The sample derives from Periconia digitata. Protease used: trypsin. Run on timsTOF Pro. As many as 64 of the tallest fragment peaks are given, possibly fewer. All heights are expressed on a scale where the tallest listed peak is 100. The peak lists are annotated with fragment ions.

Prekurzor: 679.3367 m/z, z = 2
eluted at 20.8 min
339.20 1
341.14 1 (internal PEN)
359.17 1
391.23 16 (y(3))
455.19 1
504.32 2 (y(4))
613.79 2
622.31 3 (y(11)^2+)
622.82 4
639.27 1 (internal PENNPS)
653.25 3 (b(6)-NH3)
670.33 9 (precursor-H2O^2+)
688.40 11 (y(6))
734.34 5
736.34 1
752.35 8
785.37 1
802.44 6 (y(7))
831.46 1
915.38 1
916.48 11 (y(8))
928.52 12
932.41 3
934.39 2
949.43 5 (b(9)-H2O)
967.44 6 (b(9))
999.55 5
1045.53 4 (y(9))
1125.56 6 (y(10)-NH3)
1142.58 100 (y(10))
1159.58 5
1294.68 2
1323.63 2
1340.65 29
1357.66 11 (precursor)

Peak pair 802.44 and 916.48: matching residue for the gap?
Gap: 114.04 | Match: asparagine (N) | Residue mass: 114.04

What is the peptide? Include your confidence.
NTPENNPSIPFK [99%]

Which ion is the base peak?
mz=1142.58; ion=y(10); description=the last 10 residues (PENNPSIPFK), charge 1+